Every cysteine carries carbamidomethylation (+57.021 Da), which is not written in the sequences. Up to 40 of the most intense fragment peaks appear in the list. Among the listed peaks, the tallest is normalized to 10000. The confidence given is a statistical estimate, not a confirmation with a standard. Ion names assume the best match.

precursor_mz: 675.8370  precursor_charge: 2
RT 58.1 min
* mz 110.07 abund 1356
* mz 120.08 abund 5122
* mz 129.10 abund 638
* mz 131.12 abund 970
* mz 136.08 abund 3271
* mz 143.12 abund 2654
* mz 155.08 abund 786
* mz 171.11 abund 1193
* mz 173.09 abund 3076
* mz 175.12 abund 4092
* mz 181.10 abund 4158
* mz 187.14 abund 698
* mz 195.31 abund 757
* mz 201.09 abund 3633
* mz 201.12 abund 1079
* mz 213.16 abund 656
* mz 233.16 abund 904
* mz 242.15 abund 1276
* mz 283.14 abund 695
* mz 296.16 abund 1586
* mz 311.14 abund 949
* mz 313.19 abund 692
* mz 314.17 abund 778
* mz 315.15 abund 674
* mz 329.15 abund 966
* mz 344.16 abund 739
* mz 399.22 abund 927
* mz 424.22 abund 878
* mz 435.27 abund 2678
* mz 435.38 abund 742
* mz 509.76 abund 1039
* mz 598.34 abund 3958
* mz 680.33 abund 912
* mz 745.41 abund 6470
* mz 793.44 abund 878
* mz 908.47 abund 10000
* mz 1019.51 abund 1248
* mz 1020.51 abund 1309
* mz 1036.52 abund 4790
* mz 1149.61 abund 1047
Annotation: 175.12 -> y1 | 435.27 -> y3 | 598.34 -> y4 | 745.41 -> y5 | 908.47 -> y6 | 1149.61 -> y8 | 201.09 -> b2 | 314.17 -> b3 | 1019.51 -> y7-NH3 | 296.16 -> b3-H2O | 424.22 -> b4-H2O | 173.09 -> a2 | 242.15 -> int. LQ | 283.14 -> int. YF-CO | 311.14 -> int. YF | 313.19 -> int. ALQ | 120.08 -> Imm-F | 136.08 -> Imm-Y | 1020.51 -> y7-NH3 13C
Ranking:
- EALQYFYFLR as its M+1 isotope - 0.90
PTMs: none | From protein: Nuclear pore complex protein Nup93 (NUP93, Q8N1F7) | Location: 546-555 | Organism: Homo sapiens | Neutral mass: 1349.659 Da (M+1 peak) | Order not fixed by the main ion series: E1-A2, F8-L9

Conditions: organism=Homo sapiens. Protease for the digest: trypsin. Method used for fragmentation: HCD.